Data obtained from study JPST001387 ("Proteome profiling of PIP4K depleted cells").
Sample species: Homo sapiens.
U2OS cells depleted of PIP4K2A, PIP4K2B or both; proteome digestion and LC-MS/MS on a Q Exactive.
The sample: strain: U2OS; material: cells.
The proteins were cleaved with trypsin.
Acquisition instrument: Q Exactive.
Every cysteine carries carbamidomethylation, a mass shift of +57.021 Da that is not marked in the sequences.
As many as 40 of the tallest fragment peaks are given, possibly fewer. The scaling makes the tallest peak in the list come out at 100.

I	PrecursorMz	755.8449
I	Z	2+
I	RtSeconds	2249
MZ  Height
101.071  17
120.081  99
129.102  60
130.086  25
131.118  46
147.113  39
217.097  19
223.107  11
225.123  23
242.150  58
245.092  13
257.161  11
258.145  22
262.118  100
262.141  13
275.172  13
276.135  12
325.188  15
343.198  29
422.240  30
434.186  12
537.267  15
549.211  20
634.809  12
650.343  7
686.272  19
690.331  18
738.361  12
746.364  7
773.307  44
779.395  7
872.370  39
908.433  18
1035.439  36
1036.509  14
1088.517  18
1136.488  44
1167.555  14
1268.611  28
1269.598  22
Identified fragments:
147.113 y1 +K
262.141 y2 +D
434.186 y4 +GD
549.211 y5 +D
686.272 y6 +H
773.307 y7 +S
872.370 y8 +V
1035.439 y9 +Y
1136.488 y10 +T
262.118 b2 +FN
129.102 y1-H2O
130.086 y1-NH3
245.092 b2-NH3
120.081 imm F
Hits:
#1 FNLTYVSHDGDDK | 0.99
PTMs: none
Calculated monoisotopic mass: 1509.6736 Da
Error: +1.1 ppm
Cleavages seen: 10 of 12
Organism: Homo sapiens
Order taken from the database: F1-N2, G10-D11
Likely also present: LQTMKEELDFQK [z=2] - b2 242.150, y2 275.172, b3 343.198, y3 422.240, y4 537.267, y6 779.395, y7 908.433, y10 1268.611